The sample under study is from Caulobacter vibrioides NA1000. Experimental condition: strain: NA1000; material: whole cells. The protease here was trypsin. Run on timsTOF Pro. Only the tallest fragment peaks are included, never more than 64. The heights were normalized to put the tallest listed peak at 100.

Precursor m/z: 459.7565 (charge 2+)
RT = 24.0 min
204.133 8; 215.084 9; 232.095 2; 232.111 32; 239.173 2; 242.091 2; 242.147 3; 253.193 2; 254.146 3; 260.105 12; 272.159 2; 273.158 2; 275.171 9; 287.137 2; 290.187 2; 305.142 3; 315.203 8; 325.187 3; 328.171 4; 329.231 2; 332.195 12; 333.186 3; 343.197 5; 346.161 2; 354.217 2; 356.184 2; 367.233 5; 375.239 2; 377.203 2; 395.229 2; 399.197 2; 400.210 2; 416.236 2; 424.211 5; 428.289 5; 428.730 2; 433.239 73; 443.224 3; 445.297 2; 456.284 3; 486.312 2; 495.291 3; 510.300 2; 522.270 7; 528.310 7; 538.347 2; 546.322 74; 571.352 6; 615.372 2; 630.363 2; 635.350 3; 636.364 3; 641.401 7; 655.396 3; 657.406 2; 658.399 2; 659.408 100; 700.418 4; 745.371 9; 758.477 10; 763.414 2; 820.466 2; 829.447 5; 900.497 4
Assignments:
ion	m/z
y_2	204.133
y_3	275.171
y_4	332.195
y_5	433.239
y_6	546.322
y_7	659.408
y_8	758.477
b_2	260.105
y_6-H2O	528.310
y_7-H2O	641.401
b_2-H2O	242.091
a_2	232.111
internal LTG	272.159
internal LTGA	343.197
Match: C[Carbamidomethyl]VILTGAGK (0.99)
Error: -2.2 ppm | Species: Caulobacter vibrioides | Stretches of unproven order: G8-K9